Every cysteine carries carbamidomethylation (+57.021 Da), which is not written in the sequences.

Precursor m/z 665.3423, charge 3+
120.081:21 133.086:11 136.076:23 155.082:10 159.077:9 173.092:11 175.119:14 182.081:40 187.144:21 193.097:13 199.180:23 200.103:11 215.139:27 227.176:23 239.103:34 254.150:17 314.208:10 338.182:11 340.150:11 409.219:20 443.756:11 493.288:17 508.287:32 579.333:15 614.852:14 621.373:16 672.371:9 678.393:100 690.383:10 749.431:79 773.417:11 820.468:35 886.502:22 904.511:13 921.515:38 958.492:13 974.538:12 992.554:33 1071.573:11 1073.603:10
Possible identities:
* LLSPESALM[+15.9949]LLEAQAATGY (0.85)
Monoisotopic mass: 1993.0078 Da
Precursor error: -1.4 ppm
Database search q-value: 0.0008
Precursor neutral mass: 1993.005 Da
Specificity: one end was not made by the enzyme
Stretches of unproven order: P4-M9, L11-A16
Matched peaks: 136.076 is imm Y, 182.081 is y1, 199.180 is a2, 227.176 is b2, 239.103 is y2, 314.208 is b3, 340.150 is y3, 958.492 is b9, 1071.573 is b10

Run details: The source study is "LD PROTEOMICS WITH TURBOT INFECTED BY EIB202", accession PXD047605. Sample source (organism): Scophthalmus maximus. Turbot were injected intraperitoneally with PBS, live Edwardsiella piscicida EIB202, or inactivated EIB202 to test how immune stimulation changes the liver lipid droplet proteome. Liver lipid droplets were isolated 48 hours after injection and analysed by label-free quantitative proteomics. Conditions of this sample: material: liver lipid droplets; time: 48 hours post-injection; treatment: PBS injection (control). Digestion was done with trypsin. MS2 spectra: HCD, acquired on Q Exactive HF.